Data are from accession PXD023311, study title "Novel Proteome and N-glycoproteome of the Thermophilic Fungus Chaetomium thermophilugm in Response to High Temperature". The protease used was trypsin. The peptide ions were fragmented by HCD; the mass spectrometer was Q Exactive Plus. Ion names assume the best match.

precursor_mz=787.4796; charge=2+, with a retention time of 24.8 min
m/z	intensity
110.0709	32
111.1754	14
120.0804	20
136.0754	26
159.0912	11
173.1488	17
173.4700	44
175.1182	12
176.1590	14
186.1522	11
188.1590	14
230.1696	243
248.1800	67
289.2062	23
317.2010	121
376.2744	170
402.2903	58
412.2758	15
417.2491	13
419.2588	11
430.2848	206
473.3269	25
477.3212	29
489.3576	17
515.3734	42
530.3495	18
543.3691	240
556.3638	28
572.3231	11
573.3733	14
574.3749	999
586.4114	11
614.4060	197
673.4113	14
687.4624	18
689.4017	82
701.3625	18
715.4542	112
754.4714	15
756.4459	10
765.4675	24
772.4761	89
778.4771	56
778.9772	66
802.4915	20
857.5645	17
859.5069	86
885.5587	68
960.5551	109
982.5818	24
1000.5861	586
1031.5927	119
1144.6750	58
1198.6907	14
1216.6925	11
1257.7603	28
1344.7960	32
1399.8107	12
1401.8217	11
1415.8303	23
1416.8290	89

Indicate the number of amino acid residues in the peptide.
The peptide has 11 residues.

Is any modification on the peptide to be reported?
Yes; a TMT 6/10/11-plex tag on the N-terminus and a TMT 6/10/11-plex tag on K11.

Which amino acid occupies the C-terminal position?
Lysine, i.e. K.

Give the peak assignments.
y1 at 376.2744 | y2 at 477.3212 | y3 at 574.3749 | y4 at 689.4017 | y5 at 802.4915 | y6 at 859.5069 | y7 at 960.5551 | y8 at 1031.5927 | y9 at 1144.6750 | y10 at 1257.7603 | b1 at 317.2010 | b2 at 430.2848 | b3 at 543.3691 | b4 at 614.4060 | b5 at 715.4542 | b6 at 772.4761 | b7 at 885.5587 | b8 at 1000.5861 | b10 at 1198.6907 | y3-H2O at 556.3638 | b2-H2O at 412.2758 | b6-H2O at 754.4714 | b8-H2O at 982.5818 | a1 at 289.2062 | a2 at 402.2903 | a3 at 515.3734 | a4 at 586.4114 | a5 at 687.4624 | a7 at 857.5645 | p-H2O++ at 778.4771 | intact tag at 230.1696 | p-H2O++ M+1 at 778.9772

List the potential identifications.
1) (+229.16)-SLLATGLDPTK(+229.16) (confidence 99%)